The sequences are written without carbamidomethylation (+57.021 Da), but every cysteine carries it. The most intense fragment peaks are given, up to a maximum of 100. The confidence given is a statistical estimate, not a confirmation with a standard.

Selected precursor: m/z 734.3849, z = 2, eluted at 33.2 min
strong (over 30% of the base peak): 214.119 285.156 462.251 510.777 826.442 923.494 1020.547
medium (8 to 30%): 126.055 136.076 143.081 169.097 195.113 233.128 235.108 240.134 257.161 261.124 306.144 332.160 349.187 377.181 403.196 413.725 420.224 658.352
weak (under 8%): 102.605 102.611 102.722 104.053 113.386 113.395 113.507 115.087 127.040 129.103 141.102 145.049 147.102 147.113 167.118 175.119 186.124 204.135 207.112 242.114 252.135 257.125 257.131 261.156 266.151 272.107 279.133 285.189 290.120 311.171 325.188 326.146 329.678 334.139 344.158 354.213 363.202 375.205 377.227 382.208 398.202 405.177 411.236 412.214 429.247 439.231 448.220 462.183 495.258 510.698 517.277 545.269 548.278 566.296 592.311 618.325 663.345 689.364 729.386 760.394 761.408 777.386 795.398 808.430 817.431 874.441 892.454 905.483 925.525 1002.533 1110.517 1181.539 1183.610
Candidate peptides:
#1 AAAAYPPPAPSAAAGGK - 99%
PTMs: none
Chemical formula: C66H102N18O20
Calculated mass: 1466.7518 Da
Precursor mass error: +2.4 ppm
Intensity explained: 83%
Cleavages seen: 11 of 16
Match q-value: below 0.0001
Protein match: non-specific serine/threonine protein kinase (CHLRE_12g560350v5, A0A2K3D5H6)
Taxon: Chlamydomonas reinhardtii
Order not fixed by the main ion series: P10-A14
Explained peaks: 147.113 = y(1), 204.135 = y(2), 261.156 = y(3), 658.352 = y(8), 329.678 = y(8)^2+, 729.386 = y(9), 826.442 = y(10), 413.725 = y(10)^2+, 923.494 = y(11), 462.251 = y(11)^2+, 1020.547 = y(12), 510.777 = y(12)^2+, 1183.610 = y(13), 592.311 = y(13)^2+, 663.345 = y(15)^2+, 143.081 = b(2), 214.119 = b(3), 285.156 = b(4), 448.220 = b(5), 545.269 = b(6), 129.103 = y(1)-H2O, 808.430 = y(10)-H2O, 905.483 = y(11)-H2O, 1002.533 = y(12)-H2O, 115.087 = a(2), 186.124 = a(3), 257.161 = a(4), 420.224 = a(5), 517.277 = a(6), 141.102 = PA-CO internal, 167.118 = PP-CO internal, 169.097 = PA internal, 195.113 = PP internal, 207.112 = AY-CO internal, 233.128 = YP-CO internal, 235.108 = AY internal, 257.125 = AAGG internal, 261.124 = YP internal, 266.151 = PPA internal, 306.144 = AAY internal, 332.160 = AYP internal, 363.202 = PPPA internal, 377.181 = AAAY internal, 398.202 = PSAAA internal, 403.196 = AAYP internal, 495.258 = PAPSAA internal, 136.076 = immonium Y

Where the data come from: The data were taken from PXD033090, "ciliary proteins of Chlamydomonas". This sample is of Chlamydomonas reinhardtii origin. Recorded for this sample: strain: 21gr (CC-1690, mt+); genotype: wild type; material: cilia. Proteins were digested with trypsin. The measurements used Q Exactive HF as the mass spectrometer and HCD for fragmentation.